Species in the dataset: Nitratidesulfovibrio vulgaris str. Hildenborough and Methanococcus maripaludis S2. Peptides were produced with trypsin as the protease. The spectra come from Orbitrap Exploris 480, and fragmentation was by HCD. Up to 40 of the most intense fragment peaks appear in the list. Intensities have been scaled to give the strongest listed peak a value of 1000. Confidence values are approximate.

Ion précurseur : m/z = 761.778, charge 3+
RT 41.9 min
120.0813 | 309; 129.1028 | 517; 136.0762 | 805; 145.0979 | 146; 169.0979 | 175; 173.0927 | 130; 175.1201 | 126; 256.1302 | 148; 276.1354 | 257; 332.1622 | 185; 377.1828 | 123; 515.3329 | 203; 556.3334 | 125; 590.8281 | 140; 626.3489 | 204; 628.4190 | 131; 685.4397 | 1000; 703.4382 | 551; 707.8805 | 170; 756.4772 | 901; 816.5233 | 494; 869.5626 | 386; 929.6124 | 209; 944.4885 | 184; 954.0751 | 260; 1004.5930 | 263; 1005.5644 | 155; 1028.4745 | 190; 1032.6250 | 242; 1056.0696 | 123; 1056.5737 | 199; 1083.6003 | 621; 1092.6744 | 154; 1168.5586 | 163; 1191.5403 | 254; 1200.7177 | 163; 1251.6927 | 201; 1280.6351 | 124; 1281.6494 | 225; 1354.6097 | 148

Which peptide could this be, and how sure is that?
FQTPTRLPAAPAYLAGIINLR
Estimated confidence: confident

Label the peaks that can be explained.
175.1201 (y1), 515.3329 (y4), 628.4190 (y5), 685.4397 (y6), 756.4772 (y7), 869.5626 (y8), 1032.6250 (y9), 1200.7177 (y11), 954.0751 (y18²⁺), 1004.5930 (y19²⁺), 276.1354 (b2), 377.1828 (b3), 1083.6003 (b10), 590.8281 (b11²⁺), 1251.6927 (b12), 626.3489 (b12²⁺), 707.8805 (b13²⁺), 169.0979 (internal PA), 332.1622 (internal PAY), 120.0813 (imm. F), 136.0762 (imm. Y)
Probably mixed in: ATTLDM(ox)HELYYLLSEIKVK [z=3] - 173.0927 (b2), 703.4382 (y6), 816.5233 (y7), 929.6124 (y8), 1028.4745 (b9), 1092.6744 (y9), 1191.5403 (b10), 1354.6097 (b11)